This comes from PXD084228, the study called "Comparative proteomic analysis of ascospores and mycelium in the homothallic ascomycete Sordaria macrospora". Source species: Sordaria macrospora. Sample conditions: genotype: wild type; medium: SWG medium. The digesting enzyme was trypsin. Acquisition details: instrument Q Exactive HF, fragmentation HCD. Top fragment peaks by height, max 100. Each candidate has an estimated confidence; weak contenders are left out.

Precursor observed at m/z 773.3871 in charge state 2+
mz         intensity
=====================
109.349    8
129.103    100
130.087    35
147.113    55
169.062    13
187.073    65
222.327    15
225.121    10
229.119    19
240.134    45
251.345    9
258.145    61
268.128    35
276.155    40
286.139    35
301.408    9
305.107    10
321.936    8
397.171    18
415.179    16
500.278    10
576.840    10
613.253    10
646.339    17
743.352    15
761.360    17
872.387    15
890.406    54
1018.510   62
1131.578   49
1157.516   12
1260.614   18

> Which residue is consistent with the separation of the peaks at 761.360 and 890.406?
The interval measures 129.046 and matches glutamate (E), residue mass 129.043.

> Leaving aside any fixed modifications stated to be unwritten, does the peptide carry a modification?
No.

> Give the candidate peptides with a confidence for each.
EGVELKEDEQLEK, very strong, 99%

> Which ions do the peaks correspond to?
129.103 (y1-H2O), 130.087 (y1-NH3), 147.113 (y1), 169.062 (b2-H2O), 187.073 (b2), 229.119 (VE internal), 258.145 (a3), 268.128 (b3-H2O), 276.155 (y2), 286.139 (b3), 397.171 (b4-H2O), 415.179 (b4), 500.278 (y4-NH3), 646.339 (y5), 743.352 (y6-H2O), 761.360 (y6), 872.387 (y7-H2O), 890.406 (y7), 1018.510 (y8), 1131.578 (y9), 1157.516 (b10), 1260.614 (y10)

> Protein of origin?
Proteasome subunit beta (SMACR_00313, A0A8S9A878), residues 236 to 248.